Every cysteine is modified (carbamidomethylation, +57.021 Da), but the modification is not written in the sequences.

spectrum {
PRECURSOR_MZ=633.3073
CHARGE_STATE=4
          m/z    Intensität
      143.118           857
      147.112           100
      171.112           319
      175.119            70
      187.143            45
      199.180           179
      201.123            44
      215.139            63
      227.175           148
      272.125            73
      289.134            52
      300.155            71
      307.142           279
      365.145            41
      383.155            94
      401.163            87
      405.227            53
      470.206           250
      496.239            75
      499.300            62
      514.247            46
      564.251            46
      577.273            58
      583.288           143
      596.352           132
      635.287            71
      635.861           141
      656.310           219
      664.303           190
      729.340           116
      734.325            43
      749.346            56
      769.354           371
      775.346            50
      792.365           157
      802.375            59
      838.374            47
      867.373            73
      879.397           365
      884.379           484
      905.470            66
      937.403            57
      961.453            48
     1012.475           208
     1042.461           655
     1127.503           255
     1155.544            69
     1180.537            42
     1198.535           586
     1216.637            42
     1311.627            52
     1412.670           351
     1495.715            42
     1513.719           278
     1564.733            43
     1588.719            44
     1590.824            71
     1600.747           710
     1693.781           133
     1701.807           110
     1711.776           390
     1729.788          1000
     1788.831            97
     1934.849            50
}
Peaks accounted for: -
Putative IDs: none found

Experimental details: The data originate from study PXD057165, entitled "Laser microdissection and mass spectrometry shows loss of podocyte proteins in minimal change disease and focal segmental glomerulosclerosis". Source species: Homo sapiens. Recorded for this sample: material: kidney glomeruli (laser-microdissected, FFPE biopsy); clinical group: membranous nephropathy. The proteins underwent trypsin digestion. Note that the instrument was Q Exactive.